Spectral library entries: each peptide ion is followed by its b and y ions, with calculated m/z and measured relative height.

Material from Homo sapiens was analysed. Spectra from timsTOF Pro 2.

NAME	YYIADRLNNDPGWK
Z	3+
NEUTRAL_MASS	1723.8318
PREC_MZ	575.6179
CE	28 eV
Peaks
327.134,397 "b2"
333.192,76 "y2"
390.214,771 "y3"
487.266,1000 "y4"
619.794,534 "b10^2"
643.318,282 "y11^2"
699.860,76 "y12^2"
781.392,84 "y13^2"
782.383,99 "b6"
895.467,328 "b7"
$$$$

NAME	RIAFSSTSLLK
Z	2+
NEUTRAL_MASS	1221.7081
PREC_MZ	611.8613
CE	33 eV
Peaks
260.197,563 "y2"
373.281,982 "y3"
488.298,455 "b4"
575.330,218 "b5"
662.362,455 "b6"
735.425,182 "y7"
850.442,1000 "b8"
963.526,964 "b9"
1066.614,491 "y10"
1076.610,400 "b10"
$$$$

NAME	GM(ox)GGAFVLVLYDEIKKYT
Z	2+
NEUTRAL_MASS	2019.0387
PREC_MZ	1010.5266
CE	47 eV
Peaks
205.064,602 "b2"
262.086,284 "b3"
283.129,670 "y2"
319.107,239 "b4"
390.144,250 "b5"
411.224,1000 "y3"
537.213,284 "b6"
539.319,761 "y4"
636.281,364 "b7"
652.403,125 "y5"
749.365,239 "b8"
781.445,250 "y6"
848.433,693 "b9"
896.472,534 "y7"
961.518,136 "b10"
1059.536,341 "y8"
1124.581,261 "b11"
1172.620,239 "y9"
1271.688,682 "y10"
1368.650,114 "b13"
1384.772,136 "y11"
1481.734,239 "b14"
1483.841,114 "y12"
1630.909,114 "y13"
$$$$

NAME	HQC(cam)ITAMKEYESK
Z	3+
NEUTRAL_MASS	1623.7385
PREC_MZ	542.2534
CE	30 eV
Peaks
234.145,341 "y2"
266.125,625 "b2"
363.187,295 "y3"
426.155,136 "b3"
526.251,398 "y4"
539.240,568 "b4"
543.760,500 "y9^2"
550.255,273 "b9^2"
600.302,500 "y10^2"
640.287,545 "b5"
655.293,1000 "y5"
680.318,284 "y11^2"
711.324,795 "b6"
783.388,443 "y6"
842.365,659 "b7"
985.466,148 "y8"
1086.514,295 "y9"
1199.598,307 "y10"
$$$$

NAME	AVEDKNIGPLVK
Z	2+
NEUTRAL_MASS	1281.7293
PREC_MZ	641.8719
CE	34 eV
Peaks
246.181,650 "y2"
415.182,125 "b4"
456.318,363 "y4"
513.340,525 "y5"
543.277,262 "b5"
626.424,675 "y6"
657.320,363 "b6"
740.466,125 "y7"
770.404,625 "b7"
827.426,375 "b8"
868.561,1000 "y8"
924.479,500 "b9"
983.588,625 "y9"
1037.563,312 "b10"
1112.631,587 "y10"
$$$$

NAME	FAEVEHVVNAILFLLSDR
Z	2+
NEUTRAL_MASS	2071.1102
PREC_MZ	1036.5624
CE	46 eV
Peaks
348.155,244 "b3"
377.178,524 "y3"
447.224,122 "b4"
490.262,756 "y4"
576.266,342 "b5"
603.346,512 "y5"
713.325,281 "b6"
750.414,1000 "y6"
812.394,256 "b7"
863.499,549 "y7"
911.462,366 "b8"
976.583,293 "y8"
1025.505,561 "b9"
1047.620,476 "y9"
1161.663,549 "y10"
1209.626,122 "b11"
1260.731,329 "y11"
1359.799,134 "y12"
1469.779,439 "b13"
1496.858,585 "y13"
1625.901,281 "y14"
1695.947,305 "b15"
$$$$

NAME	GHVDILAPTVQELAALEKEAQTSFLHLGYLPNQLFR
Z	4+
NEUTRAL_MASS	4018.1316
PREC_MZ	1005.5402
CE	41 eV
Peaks
195.088,200 "b2"
294.156,245 "b3"
322.187,240 "y2"
409.183,270 "b4"
444.259,325 "y7^2"
522.267,725 "b5"
566.311,105 "b11^2"
630.833,235 "b12^2"
635.351,1000 "b6"
677.373,115 "y5"
679.372,110 "y11^2"
706.388,445 "b7"
722.893,135 "b14^2"
758.412,310 "b15^2"
774.426,55 "y6"
814.954,105 "b16^2"
879.475,50 "b17^2"
904.489,285 "b9"
943.523,275 "b18^2"
1003.036,140 "y17^2"
1003.557,120 "b10"
1008.044,240 "b19^2"
1043.563,310 "b20^2"
1050.573,290 "y8"
1067.558,55 "y18^2"
1107.592,260 "b21^2"
1107.595,100 "y9"
1131.605,270 "y19^2"
1131.616,65 "b11"
1196.126,100 "y20^2"
1201.632,160 "b23^2"
1220.679,230 "y10"
1252.668,50 "y21^2"
1323.706,155 "y23^2"
1331.708,105 "b25^2"
1357.738,55 "y11"
1380.248,120 "y24^2"
1444.769,160 "y25^2"
1508.798,175 "y26^2"
1608.856,60 "y28^2"
1657.383,370 "y29^2"
$$$$

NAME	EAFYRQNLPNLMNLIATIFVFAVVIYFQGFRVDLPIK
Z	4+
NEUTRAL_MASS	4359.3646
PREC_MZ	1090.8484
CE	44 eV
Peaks
357.250,296 "y3"
470.334,204 "y4"
511.756,241 "b8^2"
522.814,120 "y9^2"
617.304,111 "b10^2"
673.846,120 "b11^2"
795.378,204 "b6"
796.388,500 "b13^2"
840.530,93 "y7"
847.985,1000 "y14^2"
852.930,185 "b14^2"
944.991,111 "b16^2"
995.514,546 "b17^2"
1006.572,398 "y17^2"
1022.505,204 "b8"
1052.056,667 "b18^2"
1056.106,472 "y18^2"
1129.641,556 "y19^2"
1186.182,287 "y20^2"
1233.601,565 "b10"
1236.706,444 "y21^2"
1272.225,602 "y22^2"
1328.767,435 "y23^2"
1385.309,472 "y24^2"
1442.330,259 "y25^2"
1477.726,204 "b12"
1591.769,111 "b13"
$$$$

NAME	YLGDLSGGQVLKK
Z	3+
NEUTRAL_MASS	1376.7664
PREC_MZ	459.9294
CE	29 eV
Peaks
275.208,244 "y2"
334.176,222 "b3"
388.292,800 "y3"
615.419,578 "y5"
672.440,222 "y6"
729.462,289 "y7"
816.494,1000 "y8"
929.578,933 "y9"
1101.626,867 "y11"
$$$$

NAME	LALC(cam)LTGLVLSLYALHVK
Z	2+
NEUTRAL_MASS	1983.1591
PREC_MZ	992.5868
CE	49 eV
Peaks
298.213,1000 "b3"
383.240,769 "y3"
458.243,723 "b4"
496.324,154 "y4"
567.361,215 "y5"
571.327,369 "b5"
672.375,369 "b6"
729.396,400 "b7"
730.425,584 "y6"
842.480,154 "b8"
843.509,492 "y7"
930.541,369 "y8"
941.549,338 "b9"
1043.625,708 "y9"
1142.693,954 "y10"
1255.777,154 "y11"
1312.799,323 "y12"
1413.846,431 "y13"
$$$$

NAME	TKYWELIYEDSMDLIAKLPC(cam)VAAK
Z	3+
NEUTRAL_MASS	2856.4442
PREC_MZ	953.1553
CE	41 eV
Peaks
230.150,560 "b2"
393.213,810 "b3"
443.763,720 "y8^2"
479.281,460 "y9^2"
535.823,460 "y10^2"
549.287,230 "b8^2"
579.293,770 "b4"
592.365,110 "y11^2"
645.339,920 "y6"
649.879,810 "y12^2"
708.335,240 "b5"
758.423,1000 "y7"
758.915,100 "y14^2"
816.428,220 "y15^2"
821.419,270 "b6"
837.871,230 "b13^2"
880.950,650 "y16^2"
886.518,590 "y8"
934.503,740 "b7"
950.956,730 "b15^2"
957.555,910 "y9"
962.481,910 "y17^2"
1019.023,930 "y18^2"
1050.521,450 "b17^2"
1070.639,230 "y10"
1075.565,280 "y19^2"
1097.567,100 "b8"
1107.064,340 "b18^2"
1140.087,530 "y20^2"
1226.609,230 "b9"
1233.126,400 "y21^2"
1235.605,130 "b20^2"
1298.750,110 "y12"
1314.658,700 "y22^2"
1356.177,100 "b23^2"
$$$$

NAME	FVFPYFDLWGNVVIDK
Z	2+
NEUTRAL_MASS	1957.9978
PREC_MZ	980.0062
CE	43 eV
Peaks
247.144,1000 "b2"
262.140,461 "y2"
375.224,406 "y3"
394.213,438 "b3"
491.265,477 "b4"
654.329,312 "b5"
744.425,164 "y7"
930.504,164 "y8"
1029.508,266 "b8"
1158.615,78 "y10"
1215.587,453 "b9"
1305.684,172 "y11"
1485.720,172 "b12"
1565.800,102 "y13"
$$$$